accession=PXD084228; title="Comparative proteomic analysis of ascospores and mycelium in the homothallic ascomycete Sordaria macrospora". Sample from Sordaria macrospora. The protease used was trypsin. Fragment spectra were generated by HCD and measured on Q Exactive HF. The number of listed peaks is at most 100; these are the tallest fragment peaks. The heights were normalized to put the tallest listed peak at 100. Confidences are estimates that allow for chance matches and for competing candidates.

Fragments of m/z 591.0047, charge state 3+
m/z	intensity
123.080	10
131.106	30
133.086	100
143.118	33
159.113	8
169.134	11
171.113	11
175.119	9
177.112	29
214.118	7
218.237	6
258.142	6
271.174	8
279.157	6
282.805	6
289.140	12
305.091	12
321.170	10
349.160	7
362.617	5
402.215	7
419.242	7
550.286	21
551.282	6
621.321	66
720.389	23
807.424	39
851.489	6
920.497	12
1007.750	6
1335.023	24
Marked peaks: y1 +R at 175.119, y3 +ML at 419.242, y4 +M at 550.286, y5 +A at 621.321, y6 +V at 720.389, y7 +S at 807.424, y8 +L at 920.497, b2 +GI at 171.113, b9 at 851.489, y2-NH3 at 271.174, y3-NH3 at 402.215, a2 at 143.118, int(VN) at 214.118, int(VGT) at 258.142
Plausible peptides: {"GIVNPVGTILSVAMMLR": 0.99}
Chemical formula: C78H139N21O21S2
Matched intensity: 47%
Cleavages seen: 8 of 16
Precursor neutral mass: 1769.992 Da
Stretches of unproven order: G1-I2, V3-I9, M15-L16